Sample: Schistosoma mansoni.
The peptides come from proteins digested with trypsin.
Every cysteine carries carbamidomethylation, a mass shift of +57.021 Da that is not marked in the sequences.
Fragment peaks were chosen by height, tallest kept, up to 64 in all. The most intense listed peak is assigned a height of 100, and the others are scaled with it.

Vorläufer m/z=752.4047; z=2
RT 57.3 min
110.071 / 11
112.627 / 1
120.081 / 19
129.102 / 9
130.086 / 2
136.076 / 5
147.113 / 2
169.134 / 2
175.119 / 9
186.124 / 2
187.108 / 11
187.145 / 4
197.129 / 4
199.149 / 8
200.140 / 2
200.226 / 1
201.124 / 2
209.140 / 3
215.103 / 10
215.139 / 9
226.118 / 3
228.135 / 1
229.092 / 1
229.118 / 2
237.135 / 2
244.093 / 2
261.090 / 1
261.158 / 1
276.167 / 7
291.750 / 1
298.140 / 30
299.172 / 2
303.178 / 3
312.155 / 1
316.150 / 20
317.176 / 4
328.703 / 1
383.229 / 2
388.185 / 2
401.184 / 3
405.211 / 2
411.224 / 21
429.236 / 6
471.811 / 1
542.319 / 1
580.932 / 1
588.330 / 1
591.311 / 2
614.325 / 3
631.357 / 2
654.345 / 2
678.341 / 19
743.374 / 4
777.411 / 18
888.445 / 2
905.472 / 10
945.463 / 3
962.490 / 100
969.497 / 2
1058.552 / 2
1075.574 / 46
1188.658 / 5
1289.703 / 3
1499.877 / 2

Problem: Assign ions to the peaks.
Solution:
m/z 175.119: y1+
m/z 187.108: a2+
m/z 187.145: internal-TL-CO
m/z 197.129: internal-TL-H2O
m/z 200.140: internal-QV-CO
m/z 201.124: internal-VT
m/z 215.103: b2+
m/z 215.139: internal-TL
m/z 228.135: internal-QV
m/z 229.118: internal-VE
m/z 276.167: y2+
m/z 298.140: b3-H2O+
m/z 299.172: internal-LGQ
m/z 316.150: b3+
m/z 388.185: y3-NH3+
m/z 405.211: y3+
m/z 411.224: b4-H2O+
m/z 429.236: b4+
m/z 542.319: b5+
m/z 591.311: y5+
m/z 678.341: y6+
m/z 777.411: y7+
m/z 888.445: y8-NH3+
m/z 905.472: y8+
m/z 945.463: y9-NH3+
m/z 962.490: y9+
m/z 1058.552: y10-NH3+
m/z 1075.574: y10+
m/z 1188.658: y11+
m/z 1289.703: y12+

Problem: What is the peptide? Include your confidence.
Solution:
* DVTLLGQVSSVETR, 99%

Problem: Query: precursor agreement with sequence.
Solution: The calculated m/z comes out at 752.4043, for an error of +0.5 ppm.